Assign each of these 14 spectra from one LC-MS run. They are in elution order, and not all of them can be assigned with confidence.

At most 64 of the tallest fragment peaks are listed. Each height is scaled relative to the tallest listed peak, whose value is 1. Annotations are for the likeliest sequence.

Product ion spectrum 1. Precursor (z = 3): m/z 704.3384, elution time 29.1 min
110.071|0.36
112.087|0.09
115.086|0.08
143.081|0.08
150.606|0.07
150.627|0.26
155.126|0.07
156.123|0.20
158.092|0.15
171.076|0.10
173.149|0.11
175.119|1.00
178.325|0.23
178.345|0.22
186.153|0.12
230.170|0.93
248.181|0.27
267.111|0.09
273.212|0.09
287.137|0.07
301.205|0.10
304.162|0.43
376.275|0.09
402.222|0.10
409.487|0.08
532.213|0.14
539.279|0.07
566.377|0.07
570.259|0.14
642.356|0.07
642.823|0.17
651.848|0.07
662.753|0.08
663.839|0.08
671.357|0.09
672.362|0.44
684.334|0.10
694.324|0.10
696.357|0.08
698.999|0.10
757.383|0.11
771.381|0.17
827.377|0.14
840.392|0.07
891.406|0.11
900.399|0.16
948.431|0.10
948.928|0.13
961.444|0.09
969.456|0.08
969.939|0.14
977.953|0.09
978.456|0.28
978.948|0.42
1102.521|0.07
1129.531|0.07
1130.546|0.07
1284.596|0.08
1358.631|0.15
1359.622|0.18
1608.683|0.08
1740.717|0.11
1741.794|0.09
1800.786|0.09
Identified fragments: imm(H) 110.071, imm(R-17) 112.087, y1-17 158.092, y1 175.119, whole tag 230.170, a1 273.212, y2-17 287.137, b1 301.205, y2 304.162, y4 570.259, b6^2 642.823, y9^2 662.753, b8^2 771.381, y6 827.377
Sequence: (tmt)-AK(tmt)EC(cam)WEQEHEER and a sodium ion in place of a proton (+21.982 Da), position not fixed by the fragments (90%)

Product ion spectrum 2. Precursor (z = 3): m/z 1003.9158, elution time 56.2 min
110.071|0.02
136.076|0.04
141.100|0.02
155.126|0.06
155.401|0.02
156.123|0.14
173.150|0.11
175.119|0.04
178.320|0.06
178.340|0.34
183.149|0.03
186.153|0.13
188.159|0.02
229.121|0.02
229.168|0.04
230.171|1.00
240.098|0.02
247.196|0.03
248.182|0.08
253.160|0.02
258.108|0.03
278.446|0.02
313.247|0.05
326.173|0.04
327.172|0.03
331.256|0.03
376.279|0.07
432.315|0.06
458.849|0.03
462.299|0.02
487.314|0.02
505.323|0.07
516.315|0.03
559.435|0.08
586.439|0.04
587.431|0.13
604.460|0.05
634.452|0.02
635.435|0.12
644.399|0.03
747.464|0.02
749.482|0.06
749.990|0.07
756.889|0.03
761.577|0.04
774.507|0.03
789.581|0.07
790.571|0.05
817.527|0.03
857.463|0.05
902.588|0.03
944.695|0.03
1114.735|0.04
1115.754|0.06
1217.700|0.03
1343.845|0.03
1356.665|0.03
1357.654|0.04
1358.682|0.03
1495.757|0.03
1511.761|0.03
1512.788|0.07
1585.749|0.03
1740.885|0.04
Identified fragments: imm(Y) 136.076, whole tag 230.171, y2^2 253.160, y1 376.279, y2-18 487.314, y2 505.323, y6^2 516.315, a1 559.435, b1 587.431, b5^2 635.435, y3-17 644.399, b7^2 749.482, b7^2 13C 749.990, y4 774.507, b2 944.695, y8 1217.700, y10 1511.761
Sequence: (tmt)-K(tmt)K(tmt)PLDIDYMGEEQLREK(tmt) via the M+1 peak (80%); (tmt)-K(tmt)K(tmt)PLDIDYMGEEQ(deam)LREK(tmt) (20%)
Either deamidation, or the instrument picked a heavier isotope.

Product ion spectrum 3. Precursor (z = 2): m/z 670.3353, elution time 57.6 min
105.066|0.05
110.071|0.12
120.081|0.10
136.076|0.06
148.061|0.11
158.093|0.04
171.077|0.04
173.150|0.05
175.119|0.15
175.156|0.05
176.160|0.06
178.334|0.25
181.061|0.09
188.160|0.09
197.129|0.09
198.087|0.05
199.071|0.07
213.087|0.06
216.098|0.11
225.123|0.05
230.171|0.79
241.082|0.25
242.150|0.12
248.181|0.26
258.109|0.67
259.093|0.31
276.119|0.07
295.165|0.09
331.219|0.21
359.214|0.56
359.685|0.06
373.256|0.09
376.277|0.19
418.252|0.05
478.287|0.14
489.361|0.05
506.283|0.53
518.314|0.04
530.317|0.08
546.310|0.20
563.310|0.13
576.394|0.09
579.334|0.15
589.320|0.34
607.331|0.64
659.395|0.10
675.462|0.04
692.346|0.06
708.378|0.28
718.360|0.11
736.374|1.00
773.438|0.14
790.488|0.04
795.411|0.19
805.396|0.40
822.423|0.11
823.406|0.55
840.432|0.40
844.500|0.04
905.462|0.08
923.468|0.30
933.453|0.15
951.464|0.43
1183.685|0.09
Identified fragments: imm(F) 120.081, y1 148.061, int(SQ-18) 198.087, int(SQ) 216.098, whole tag 230.171, int(QL) 242.150, y2-18 258.109, y2-17 259.093, y2 276.119, a1 331.219, b1 359.214, a2 478.287, b2 506.283, a3 579.334, b3-18 589.320, b3 607.331, a4 708.378, b4-18 718.360, b4 736.374, a5 795.411, b5-18 805.396, b5 823.406, a6 923.468, b6-18 933.453, b6 951.464
Sequence: (tmt)-EFTESQLQE (99%)

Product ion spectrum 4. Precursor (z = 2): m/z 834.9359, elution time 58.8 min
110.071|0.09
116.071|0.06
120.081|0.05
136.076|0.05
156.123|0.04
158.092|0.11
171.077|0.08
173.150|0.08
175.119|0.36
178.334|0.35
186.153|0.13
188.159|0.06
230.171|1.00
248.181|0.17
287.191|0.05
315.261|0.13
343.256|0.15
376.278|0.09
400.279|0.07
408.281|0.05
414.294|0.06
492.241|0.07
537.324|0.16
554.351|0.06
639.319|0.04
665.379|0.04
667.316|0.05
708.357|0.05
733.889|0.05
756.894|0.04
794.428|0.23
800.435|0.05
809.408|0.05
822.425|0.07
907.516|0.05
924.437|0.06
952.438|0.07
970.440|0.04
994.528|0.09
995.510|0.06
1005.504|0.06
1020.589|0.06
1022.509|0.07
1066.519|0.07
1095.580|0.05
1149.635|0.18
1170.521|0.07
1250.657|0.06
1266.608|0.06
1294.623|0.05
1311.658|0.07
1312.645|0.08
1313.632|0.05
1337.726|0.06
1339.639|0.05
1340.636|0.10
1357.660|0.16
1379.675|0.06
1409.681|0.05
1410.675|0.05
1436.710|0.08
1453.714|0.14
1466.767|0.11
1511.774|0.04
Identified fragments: y1-17 158.092, y1 175.119, whole tag 230.171, a1 315.261, b1 343.256, b2 414.294, y4 492.241, a5 794.428, b5 822.425
Sequence: (tmt)-LAEQELIETSER plus a sodium ion in place of a proton (+21.982 Da), site not determined (40%); none of these (60%)

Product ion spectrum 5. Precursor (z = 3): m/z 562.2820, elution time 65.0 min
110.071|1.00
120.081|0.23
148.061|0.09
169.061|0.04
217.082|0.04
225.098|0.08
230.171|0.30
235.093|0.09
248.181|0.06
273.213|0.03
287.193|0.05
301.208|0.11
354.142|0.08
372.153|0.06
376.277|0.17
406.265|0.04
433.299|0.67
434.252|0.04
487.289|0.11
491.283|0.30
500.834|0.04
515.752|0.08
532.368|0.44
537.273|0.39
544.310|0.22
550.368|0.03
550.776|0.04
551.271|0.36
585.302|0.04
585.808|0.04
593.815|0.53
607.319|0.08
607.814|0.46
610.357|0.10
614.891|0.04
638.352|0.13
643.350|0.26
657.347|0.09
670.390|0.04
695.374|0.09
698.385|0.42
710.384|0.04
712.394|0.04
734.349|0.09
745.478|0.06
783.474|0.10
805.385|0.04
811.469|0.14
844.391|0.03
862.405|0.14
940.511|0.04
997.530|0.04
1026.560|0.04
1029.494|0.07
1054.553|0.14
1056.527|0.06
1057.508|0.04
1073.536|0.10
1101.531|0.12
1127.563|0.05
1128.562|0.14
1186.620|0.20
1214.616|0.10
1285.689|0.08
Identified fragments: -
Sequence: not identified

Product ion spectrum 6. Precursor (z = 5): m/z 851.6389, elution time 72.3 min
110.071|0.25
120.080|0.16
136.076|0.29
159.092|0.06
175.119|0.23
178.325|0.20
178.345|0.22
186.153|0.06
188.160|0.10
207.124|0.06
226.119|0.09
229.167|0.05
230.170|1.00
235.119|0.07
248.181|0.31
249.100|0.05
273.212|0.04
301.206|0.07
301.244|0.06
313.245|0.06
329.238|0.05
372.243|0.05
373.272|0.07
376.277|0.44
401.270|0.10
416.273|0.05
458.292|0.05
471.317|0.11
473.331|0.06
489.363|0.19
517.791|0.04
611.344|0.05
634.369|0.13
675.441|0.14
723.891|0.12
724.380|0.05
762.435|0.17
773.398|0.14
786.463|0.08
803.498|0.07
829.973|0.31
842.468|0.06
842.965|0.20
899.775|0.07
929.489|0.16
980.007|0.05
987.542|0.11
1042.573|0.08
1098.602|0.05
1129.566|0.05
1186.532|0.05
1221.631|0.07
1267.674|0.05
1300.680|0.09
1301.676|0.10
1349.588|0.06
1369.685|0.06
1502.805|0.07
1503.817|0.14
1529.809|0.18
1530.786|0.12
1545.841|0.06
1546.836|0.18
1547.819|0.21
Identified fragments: imm(H) 110.071, imm(Y) 136.076, imm(W) 159.092, whole tag 230.170, a1 273.212, b1 301.206, b2 372.243, y1 376.277, b3 471.317, y2 489.363, b9^2 611.344, b4 634.369, y3 675.441, b11^2 723.891, b5 762.435, y4-17 786.463, y4 803.498, b6-17 842.468, b7 987.542, b10-18 1300.680, b10-17 1301.676
Sequence: (tmt)-AAVYQPQPHPQPPPYGHC(cam)VTDSGVVYSVGMQWLK(tmt) via the M+2 peak (85%); none of these (15%)

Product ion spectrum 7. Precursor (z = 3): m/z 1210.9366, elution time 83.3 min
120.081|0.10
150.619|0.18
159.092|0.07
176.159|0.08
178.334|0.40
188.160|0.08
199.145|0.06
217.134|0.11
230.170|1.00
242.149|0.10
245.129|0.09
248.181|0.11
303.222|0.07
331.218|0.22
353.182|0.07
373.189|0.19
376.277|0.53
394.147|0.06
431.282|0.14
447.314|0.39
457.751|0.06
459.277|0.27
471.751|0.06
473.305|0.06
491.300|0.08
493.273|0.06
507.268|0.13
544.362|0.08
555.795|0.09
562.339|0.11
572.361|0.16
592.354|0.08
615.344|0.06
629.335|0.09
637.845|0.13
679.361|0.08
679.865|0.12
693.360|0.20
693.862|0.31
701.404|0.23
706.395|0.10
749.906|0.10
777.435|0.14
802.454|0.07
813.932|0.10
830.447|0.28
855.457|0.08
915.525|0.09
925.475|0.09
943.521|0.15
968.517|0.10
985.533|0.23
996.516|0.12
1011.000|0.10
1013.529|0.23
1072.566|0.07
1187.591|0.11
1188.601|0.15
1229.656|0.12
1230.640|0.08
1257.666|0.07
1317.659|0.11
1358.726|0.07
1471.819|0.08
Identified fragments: imm(F) 120.081, imm(W) 159.092, whole tag 230.170, int(PFQ) 373.189, y1 376.277, b8^2 471.751, b2 473.305, y2 491.300, b9^2 507.268, b10^2 555.795, y3 592.354, b11^2 629.335, b12^2 693.360, b12^2 13C 693.862, y4 706.395, b13^2 749.906, y5 777.435, b14^2 813.932, b7 855.457, b8-17 925.475, a9 985.533, b9-17 996.516, b9 1013.529, b20-18^2 1187.591, a11 1229.656, b11 1257.666
Sequence: (tmt)-SRGPGGNSAPFQLQMFDIVC(cam)STSWANTDK(tmt) via the M+1 peak (98%)

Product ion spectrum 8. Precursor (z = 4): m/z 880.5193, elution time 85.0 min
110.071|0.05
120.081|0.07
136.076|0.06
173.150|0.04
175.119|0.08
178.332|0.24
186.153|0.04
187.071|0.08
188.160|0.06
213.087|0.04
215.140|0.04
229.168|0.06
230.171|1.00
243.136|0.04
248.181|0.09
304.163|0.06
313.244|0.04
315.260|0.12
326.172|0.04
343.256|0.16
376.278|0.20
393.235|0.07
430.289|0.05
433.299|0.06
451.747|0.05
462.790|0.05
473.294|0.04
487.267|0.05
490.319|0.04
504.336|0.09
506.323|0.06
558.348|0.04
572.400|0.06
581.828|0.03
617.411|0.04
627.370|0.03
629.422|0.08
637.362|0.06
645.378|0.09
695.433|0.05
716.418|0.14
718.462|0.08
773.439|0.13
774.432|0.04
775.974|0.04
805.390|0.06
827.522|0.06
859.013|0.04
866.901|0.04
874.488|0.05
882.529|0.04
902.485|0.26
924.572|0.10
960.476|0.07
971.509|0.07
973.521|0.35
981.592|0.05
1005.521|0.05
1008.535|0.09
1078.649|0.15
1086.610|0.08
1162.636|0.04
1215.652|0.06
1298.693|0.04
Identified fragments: int(GE) 187.071, int(TL) 215.140, whole tag 230.171, int(IE) 243.136, a1 315.260, b1 343.256, y1 376.278, y7^2 462.790, int(DK(tmt)) 473.294, b3 558.348, y3 572.400, b4-18 627.370, y4 629.422, b4 645.378, b5 716.418, y10^2 718.462, b6 773.439, y11^2 775.974, y6 827.522, a7 874.488, b7 902.485, y7 924.572, b8 973.521, y8 981.592, y9 1078.649, b9 1086.610, b10 1215.652, b11-18 1298.693
Sequence: (tmt)-LTNSAGEAIETLNVIVLDK(tmt)PGPPTGPVK(tmt) via the M+1 peak (95%)

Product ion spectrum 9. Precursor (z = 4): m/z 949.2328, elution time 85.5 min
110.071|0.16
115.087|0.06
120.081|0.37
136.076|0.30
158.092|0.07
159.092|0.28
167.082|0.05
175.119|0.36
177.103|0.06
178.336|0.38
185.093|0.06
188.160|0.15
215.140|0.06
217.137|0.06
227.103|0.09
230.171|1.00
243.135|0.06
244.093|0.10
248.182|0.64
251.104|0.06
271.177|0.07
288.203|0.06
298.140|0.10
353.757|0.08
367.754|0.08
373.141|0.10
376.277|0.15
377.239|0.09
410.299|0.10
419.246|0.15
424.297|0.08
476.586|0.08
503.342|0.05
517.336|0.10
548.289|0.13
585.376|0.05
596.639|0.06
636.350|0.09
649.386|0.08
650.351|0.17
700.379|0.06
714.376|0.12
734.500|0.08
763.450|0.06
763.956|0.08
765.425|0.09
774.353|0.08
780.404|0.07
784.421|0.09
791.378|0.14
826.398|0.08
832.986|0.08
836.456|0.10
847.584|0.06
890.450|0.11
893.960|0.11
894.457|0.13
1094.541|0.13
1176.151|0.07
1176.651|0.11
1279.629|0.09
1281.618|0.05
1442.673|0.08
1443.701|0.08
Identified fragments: imm(F) 120.081, imm(Y) 136.076, y1-17 158.092, imm(W) 159.092, y1 175.119, whole tag 230.171, y2-17 271.177, y2 288.203, int(APE) 298.140, b2^2 367.754, b1 377.239, y3 419.246, b3^2 424.297, b4^2 517.336, y4 548.289, b6^2 649.386, b2 734.500, b8^2 763.450, b8^2 13C 763.956, y6-17 774.353, b15^3 784.421, y6 791.378, b9-17^2 832.986, b3 847.584, y7 890.450, y9 1094.541, b15^2 1176.151, b15^2 13C 1176.651, y11 1279.629, y12 1442.673
Sequence: (tmt)-FK(tmt)LWYTLDRAPEAWDYGQGFVNEEMIR via the M+1 peak (80%); (tmt)-FK(tmt)LWYTLDRAPEAWDYGQ(deam)GFVNEEMIR (10%)
Either deamidation, or the instrument picked a heavier isotope.

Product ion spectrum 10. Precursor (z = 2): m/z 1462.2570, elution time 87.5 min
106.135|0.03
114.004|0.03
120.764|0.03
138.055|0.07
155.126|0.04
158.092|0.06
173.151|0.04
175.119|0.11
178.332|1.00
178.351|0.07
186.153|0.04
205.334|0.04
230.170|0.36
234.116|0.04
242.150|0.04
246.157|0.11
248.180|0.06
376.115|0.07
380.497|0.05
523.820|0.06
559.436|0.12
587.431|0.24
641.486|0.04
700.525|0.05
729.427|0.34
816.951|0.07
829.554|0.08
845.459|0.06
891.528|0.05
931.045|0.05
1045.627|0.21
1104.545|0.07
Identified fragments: y1-17 158.092, y1 175.119, whole tag 230.170, int(LQ) 242.150, y2 246.157, a1 559.436, b1 587.431, b2 700.525, y6 729.427, b10^2 816.951, b3 829.554, b11^2 845.459, b5 1045.627, y9 1104.545
Sequence: (tmt)-K(tmt)LETDISQMQGEMEDILQEAR via the M+1 peak (99%)

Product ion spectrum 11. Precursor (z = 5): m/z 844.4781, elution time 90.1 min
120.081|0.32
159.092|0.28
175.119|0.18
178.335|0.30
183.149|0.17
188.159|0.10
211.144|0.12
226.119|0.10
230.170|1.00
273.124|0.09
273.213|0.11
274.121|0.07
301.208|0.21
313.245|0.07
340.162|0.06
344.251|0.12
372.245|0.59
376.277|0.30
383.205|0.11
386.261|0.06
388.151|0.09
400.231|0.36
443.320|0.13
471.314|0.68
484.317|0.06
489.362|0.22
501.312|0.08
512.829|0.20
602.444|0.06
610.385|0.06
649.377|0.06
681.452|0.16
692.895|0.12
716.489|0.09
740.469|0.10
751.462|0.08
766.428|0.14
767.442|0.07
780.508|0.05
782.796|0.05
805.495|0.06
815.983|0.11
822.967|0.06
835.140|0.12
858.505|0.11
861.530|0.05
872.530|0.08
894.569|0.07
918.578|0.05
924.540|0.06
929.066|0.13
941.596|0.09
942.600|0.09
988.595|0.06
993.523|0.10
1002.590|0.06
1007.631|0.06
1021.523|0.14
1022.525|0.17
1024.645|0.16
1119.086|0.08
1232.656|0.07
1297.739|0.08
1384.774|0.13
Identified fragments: imm(F) 120.081, imm(W) 159.092, y1 175.119, int(PI-28) 183.149, int(PI) 211.144, int(PGA) 226.119, whole tag 230.170, a1 273.213, int(SW) 274.121, b1 301.208, a2 344.251, b2 372.245, y4-17 383.205, y4 400.231, a3 443.320, b3 471.314, y7^2 484.317, y8^2 512.829, y11^2 649.377, b5 681.452, y12^2 692.895, b10^2 740.469, y13^2 766.428, b11^2 815.983, y14^2 822.967, b12^2 872.530, b7 894.569, b13^2 929.066, b14^2 1002.590, y8 1024.645, y11 1297.739, y12 1384.774
Sequence: (tmt)-AAVPIVNLK(tmt)DELLFPSWEALFSGSEGPLK(tmt)PGAR, carrying a sodium ion in place of a proton (+21.982 Da) at an undetermined site (90%)

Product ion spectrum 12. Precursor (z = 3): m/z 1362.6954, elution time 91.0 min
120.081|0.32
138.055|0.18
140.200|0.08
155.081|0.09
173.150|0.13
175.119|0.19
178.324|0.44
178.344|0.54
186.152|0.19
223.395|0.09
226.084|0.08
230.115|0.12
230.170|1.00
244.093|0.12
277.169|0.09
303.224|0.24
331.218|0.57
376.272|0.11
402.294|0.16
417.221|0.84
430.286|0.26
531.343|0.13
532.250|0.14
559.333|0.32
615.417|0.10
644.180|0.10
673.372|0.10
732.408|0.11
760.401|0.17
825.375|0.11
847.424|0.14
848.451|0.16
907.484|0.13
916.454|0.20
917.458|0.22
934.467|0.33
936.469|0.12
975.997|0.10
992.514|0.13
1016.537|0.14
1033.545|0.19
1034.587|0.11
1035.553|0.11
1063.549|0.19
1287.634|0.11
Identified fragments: imm(F) 120.081, y1 175.119, int(QT) 230.115, whole tag 230.170, int(DQ) 244.093, a1 303.224, b1 331.218, a2 402.294, y3 417.221, b2 430.286, y4 532.250, b3 559.333, b5 673.372, a6 732.408, b6 760.401, b8-18 916.454, b8-18 13C 917.458, b8 934.467, y8 992.514, b9 1033.545, y9 1063.549
Sequence: (tmt)-TVEGGSSSVFSMFDQTQIQEFK(tmt)EAFTVIDQNR via the M+2 peak (85%); none of these (15%)

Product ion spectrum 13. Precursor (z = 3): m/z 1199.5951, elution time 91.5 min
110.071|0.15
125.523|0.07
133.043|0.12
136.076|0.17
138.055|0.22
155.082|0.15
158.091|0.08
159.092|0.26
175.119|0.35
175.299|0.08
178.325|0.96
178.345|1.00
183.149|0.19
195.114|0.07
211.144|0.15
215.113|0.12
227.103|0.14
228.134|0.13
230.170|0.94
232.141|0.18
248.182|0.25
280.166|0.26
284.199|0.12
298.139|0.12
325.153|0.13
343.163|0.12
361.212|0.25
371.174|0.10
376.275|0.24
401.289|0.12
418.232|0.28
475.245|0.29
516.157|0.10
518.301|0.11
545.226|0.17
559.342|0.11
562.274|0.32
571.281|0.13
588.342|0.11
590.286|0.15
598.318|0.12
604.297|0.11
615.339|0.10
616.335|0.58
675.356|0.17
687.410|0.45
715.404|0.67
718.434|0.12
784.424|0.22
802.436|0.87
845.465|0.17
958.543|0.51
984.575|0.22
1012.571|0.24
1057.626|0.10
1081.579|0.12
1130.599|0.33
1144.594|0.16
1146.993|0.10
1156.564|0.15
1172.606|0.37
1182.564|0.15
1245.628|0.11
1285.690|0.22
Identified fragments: imm(C(cam)) 133.043, imm(Y) 136.076, int(GP) 155.082, y1-17 158.091, imm(W) 159.092, y1 175.119, int(PI-28) 183.149, int(PI) 211.144, y2-17 215.113, int(NL) 228.134, whole tag 230.170, y2 232.141, int(LGL) 284.199, int(PGTS) 343.163, b1 361.212, int(PIC(cam)) 371.174, b2 418.232, y4 475.245, int(PGTSSD) 545.226, y5 562.274, a4 588.342, b4-18 598.318, b4 616.335, y6 675.356, a5 687.410, b5 715.404, b6-18 784.424, b6 802.436, y8 845.465, y9 958.543, a8 984.575, b8 1012.571, y11 1130.599, b9 1172.606, y12 1245.628, b10 1285.690
Sequence: (tmt)-MGPTVSPIC(cam)LPGTSSDYNLMDGDLGLISGWGR via the M+1 peak (95%)

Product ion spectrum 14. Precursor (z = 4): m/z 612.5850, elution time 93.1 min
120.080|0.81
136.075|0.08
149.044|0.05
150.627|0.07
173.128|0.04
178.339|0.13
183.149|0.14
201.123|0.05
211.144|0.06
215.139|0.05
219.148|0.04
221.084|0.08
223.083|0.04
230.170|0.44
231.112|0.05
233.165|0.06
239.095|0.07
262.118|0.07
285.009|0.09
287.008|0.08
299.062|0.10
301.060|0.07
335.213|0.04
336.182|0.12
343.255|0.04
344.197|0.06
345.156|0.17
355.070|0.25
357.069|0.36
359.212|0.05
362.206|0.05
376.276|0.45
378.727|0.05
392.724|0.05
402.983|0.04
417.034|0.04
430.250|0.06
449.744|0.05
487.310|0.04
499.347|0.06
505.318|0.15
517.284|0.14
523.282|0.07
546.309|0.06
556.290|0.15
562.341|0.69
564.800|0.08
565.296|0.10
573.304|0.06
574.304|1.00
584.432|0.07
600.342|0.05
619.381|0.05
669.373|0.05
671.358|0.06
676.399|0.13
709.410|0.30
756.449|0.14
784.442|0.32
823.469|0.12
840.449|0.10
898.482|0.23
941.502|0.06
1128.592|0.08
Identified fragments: imm(F) 120.080, int(TV-28) 173.128, int(PI-28) 183.149, int(TV) 201.123, int(PI) 211.144, int(LT) 215.139, whole tag 230.170, int(NF) 262.118, int(FLT-18) 344.197, b1 359.212, int(FLT) 362.206, y1 376.276, b2 430.250, y2-18 487.310, y2 505.318, b3 517.284, a4 546.309, b4-18 556.290, y3 562.341, int(PINFT) 573.304, b4 574.304, b5 671.358, y4 709.410, a6 756.449, b6 784.442, y5 840.449, b7 898.482, y6 941.502, b9-18 1128.592
Sequence: (tmt)-EASGPINFTVFLTMFGEK(tmt) via the M+1 peak (99%)

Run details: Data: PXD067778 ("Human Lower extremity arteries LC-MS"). The sample was prepared from Homo sapiens. The study screens proteins in lower extremity arteries from patients with type 2 diabetes and from non-diabetic controls to find therapeutic targets for diabetic vascular complications. Three diabetic and three control artery samples, obtained at amputation, were labelled with a 6-plex TMT and measured together in repeated injections. Sample conditions: material: lower extremity artery. enzyme=trypsin. The peptide ions were fragmented by HCD; the mass spectrometer was TripleTOF 5600.